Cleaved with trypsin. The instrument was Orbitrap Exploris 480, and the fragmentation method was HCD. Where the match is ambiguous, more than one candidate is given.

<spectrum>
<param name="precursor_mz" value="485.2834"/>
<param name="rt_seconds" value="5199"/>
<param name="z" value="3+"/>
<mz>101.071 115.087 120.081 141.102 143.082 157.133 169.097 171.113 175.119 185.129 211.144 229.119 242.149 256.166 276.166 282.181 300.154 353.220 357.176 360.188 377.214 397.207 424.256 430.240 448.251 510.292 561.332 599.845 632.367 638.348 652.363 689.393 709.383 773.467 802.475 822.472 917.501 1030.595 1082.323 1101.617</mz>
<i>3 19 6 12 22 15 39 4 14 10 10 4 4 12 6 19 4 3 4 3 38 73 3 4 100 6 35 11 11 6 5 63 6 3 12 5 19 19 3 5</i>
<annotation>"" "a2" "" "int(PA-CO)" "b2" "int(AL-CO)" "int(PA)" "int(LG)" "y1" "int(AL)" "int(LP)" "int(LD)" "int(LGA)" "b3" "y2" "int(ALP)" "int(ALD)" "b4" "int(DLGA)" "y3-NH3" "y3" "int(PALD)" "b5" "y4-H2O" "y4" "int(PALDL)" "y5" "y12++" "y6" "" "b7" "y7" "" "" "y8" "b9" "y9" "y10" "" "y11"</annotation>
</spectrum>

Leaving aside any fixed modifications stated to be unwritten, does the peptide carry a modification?
None to report.

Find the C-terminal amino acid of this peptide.
The residue is arginine (R).

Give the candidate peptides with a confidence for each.
AALPALDLGALATTR
Probability: 99%

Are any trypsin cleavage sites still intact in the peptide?
No missed sites.

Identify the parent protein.
DUF306 domain-containing protein (Pden_2838, A1B5X8), residues 68 to 82.

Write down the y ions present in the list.
y1, y2, y3, y4, y5, y6, y7, y8, y9, y10, y11 and y12.